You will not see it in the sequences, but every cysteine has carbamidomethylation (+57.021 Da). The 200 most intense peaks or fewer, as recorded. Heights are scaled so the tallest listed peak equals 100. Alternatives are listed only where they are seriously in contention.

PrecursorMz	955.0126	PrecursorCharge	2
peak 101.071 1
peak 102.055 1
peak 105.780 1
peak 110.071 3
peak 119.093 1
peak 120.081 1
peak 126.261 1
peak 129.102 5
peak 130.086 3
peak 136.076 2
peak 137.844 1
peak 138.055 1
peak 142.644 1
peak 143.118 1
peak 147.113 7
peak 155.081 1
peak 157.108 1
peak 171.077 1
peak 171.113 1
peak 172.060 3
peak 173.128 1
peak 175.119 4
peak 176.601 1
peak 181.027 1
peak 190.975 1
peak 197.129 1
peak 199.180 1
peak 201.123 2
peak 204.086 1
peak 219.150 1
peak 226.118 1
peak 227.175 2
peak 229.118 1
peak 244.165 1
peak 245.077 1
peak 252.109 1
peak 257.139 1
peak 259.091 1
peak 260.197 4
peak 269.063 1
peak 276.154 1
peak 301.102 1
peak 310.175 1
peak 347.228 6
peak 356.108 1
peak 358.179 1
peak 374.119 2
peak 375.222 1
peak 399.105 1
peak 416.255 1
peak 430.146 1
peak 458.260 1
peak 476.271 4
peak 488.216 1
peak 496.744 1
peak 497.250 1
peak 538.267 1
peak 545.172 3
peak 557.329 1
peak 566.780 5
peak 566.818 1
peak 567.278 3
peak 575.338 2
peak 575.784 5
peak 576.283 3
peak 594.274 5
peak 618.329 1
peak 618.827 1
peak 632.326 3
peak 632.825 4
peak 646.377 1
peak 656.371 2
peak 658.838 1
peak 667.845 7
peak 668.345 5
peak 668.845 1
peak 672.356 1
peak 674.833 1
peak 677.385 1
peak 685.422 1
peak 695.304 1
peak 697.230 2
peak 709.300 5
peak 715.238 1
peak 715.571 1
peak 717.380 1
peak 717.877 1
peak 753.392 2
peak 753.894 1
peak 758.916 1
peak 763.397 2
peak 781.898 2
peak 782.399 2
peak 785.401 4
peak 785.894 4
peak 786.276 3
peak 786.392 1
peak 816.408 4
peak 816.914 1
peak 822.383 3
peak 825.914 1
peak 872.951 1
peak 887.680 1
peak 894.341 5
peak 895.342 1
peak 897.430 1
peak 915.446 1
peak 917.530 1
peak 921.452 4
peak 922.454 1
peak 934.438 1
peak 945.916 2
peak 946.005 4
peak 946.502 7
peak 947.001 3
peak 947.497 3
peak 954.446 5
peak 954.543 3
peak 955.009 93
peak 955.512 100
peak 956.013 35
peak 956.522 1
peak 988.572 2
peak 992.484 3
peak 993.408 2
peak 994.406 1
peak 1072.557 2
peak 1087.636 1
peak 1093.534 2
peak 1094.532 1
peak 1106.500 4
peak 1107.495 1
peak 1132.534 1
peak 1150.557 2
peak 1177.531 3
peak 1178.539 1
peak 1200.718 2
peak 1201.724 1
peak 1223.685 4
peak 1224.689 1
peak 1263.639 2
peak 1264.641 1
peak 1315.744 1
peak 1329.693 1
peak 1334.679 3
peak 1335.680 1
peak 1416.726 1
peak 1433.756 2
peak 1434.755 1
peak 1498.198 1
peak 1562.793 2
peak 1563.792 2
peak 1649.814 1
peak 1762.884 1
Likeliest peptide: RHNADDIVATGLAVESIK
Match probability: 99%
Calculated mass: 1908.0065 Da | Precursor error: +2.2 ppm | Bond coverage: 13 of 17 | Protein match: Disco-interacting protein 2 homolog B (DIP2B, Q9P265) | Position in protein: 822-839 | Order not fixed by the main ion series: R1-D5
Fragment matches: {"102.055": "imm. E", "110.071": "imm. H", "129.102": "y1-H2O", "130.086": "y1-NH3", "143.118": "internal-VA-CO", "147.113": "y1", "171.113": "internal-VA", "173.128": "internal-SI-CO", "201.123": "internal-SI", "229.118": "internal-DI", "252.109": "internal-HN", "260.197": "y2", "276.154": "b2-H2O", "347.228": "y3", "458.260": "y4-H2O", "476.271": "y4", "496.744": "b9(2+)", "497.250": "b9(2+) M+1", "538.267": "b10-H2O(2+)", "557.329": "y5-H2O", "566.780": "b11-H2O(2+)", "567.278": "b11-H2O(2+) M+1", "575.338": "y5", "575.784": "b11(2+)", "576.283": "b11(2+) M+1", "594.274": "b5", "632.326": "b12(2+)", "632.825": "b12(2+) M+1", "646.377": "y6", "658.838": "b13-H2O(2+)", "667.845": "b13(2+)", "668.345": "b13(2+) M+1", "668.845": "b13(2+) M+2", "709.300": "b6", "717.380": "b14(2+)", "717.877": "b14(2+) M+1", "781.898": "b15(2+)", "782.399": "b15(2+) M+1", "816.408": "b16-H2O(2+)", "816.914": "b16-H2O(2+) M+1", "822.383": "b7", "872.951": "b17-H2O(2+)", "917.530": "y9", "921.452": "b8", "922.454": "b8 M+1", "946.005": "precursor-H2O(2+)", "946.502": "precursor-NH3(2+)", "947.001": "precursor-NH3(2+) M+1", "947.497": "precursor-NH3(2+) M+2", "955.009": "precursor(2+)", "955.512": "precursor(2+) M+1", "956.013": "precursor(2+) M+2", "956.522": "precursor(2+) M+3", "988.572": "y10", "992.484": "b9", "1087.636": "y11", "1093.534": "b10", "1094.532": "b10 M+1", "1150.557": "b11", "1200.718": "y12", "1201.724": "y12 M+1", "1263.639": "b12", "1264.641": "b12 M+1", "1315.744": "y13", "1334.679": "b13", "1335.680": "b13 M+1", "1416.726": "b14-NH3", "1433.756": "b14", "1434.755": "b14 M+1", "1562.793": "b15", "1563.792": "b15 M+1", "1649.814": "b16"}

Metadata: Species: Homo sapiens. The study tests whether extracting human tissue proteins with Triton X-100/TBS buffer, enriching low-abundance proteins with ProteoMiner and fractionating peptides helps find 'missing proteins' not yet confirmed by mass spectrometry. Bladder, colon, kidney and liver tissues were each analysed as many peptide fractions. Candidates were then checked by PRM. Experimental condition: material: bladder tissue; method: LC-MS/MS, Q Exactive HF. The proteins underwent trypsin digestion. Fragment ions were generated by HCD.